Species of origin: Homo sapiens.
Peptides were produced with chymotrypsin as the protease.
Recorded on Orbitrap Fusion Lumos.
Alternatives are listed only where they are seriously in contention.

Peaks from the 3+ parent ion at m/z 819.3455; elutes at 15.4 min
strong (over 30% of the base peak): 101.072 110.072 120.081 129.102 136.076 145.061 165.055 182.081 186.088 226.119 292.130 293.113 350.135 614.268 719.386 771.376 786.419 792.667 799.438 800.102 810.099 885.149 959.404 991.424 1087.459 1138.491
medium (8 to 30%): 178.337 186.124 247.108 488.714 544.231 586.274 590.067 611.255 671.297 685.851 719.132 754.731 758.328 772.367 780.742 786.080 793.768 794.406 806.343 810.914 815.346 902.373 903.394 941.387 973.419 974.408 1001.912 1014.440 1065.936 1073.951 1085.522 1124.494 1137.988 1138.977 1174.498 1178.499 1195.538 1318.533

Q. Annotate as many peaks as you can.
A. 182.081: y1, 120.081: immonium F, 136.076: immonium Y, 614.268: b6, 1138.491: y11, 293.113: y2-NH3, 110.072: immonium H, 101.072: immonium Q, 292.130: b3, 186.088: GQ internal, 991.424: y10, 959.404: b11, 145.061: b2, 1087.459: b12, 350.135: y3-NH3, 973.419: b21^2, 758.328: b8, 974.408: y10-NH3, 1001.912: b22^2, 1178.499: y12-NH3, 941.387: b11-H2O, 586.274: a6, 1137.988: b25^2, 544.231: b12^2, 671.297: b7, 1174.498: b13, 815.346: b9, 902.373: b10, 1318.533: b15, 806.343: y8, 1073.951: b24^2

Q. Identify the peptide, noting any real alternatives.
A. SGFGQHGSGSGQSSGFGQHGTGSGQY - 99%

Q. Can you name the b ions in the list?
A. b2, b3, b6, b7, b8, b9, b10, b11, b12, b13, b15, b21, b22, b24 and b25.

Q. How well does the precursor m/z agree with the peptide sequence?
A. theoretical_mz=819.3464; error=-1.1 ppm.